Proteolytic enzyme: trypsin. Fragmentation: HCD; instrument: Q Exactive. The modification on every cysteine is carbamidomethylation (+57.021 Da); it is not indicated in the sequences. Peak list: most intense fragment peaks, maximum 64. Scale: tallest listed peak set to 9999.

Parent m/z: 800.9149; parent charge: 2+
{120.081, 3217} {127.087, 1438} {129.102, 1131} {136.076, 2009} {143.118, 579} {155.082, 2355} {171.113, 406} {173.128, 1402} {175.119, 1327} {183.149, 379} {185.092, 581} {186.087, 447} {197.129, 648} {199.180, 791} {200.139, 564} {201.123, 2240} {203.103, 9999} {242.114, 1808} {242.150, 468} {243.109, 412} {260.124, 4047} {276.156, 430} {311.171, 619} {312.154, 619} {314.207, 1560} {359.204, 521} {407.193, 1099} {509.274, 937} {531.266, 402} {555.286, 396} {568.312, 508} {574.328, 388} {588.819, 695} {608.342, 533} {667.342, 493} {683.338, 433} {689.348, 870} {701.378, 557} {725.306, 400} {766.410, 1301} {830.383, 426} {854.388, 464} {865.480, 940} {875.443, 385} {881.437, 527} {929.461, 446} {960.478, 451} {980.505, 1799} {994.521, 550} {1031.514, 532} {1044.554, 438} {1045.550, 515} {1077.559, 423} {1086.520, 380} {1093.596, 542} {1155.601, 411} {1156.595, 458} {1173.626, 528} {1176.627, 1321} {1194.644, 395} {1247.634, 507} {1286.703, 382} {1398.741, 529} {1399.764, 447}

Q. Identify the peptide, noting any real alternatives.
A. VPTPNVSAVDLTFGPS [0.99]

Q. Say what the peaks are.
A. F immonium 120.081; int. GP-28 127.087; int. AV-28 143.118; int. GP 155.082; int. AV 171.113; y2-18 185.092; b2 197.129; y2 203.103; y3-18 242.114; y3 260.124; int. PNV 311.171; y4 407.193; b5 509.274; int. PNVSAV 568.312; b6 608.342; b8 766.410; b9 865.480; b10 980.505; b11 1093.596; b12-18 1176.627; b12 1194.644; b14 1398.741

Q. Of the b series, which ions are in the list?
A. b2, b5, b6, b8, b9, b10, b11, b12 and b14.

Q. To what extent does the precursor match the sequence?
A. Error +0.5 ppm vs. calculated m/z 800.9145.

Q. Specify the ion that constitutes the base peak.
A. m/z 203.103: y2, the last 2 residues (PS), charge 1+.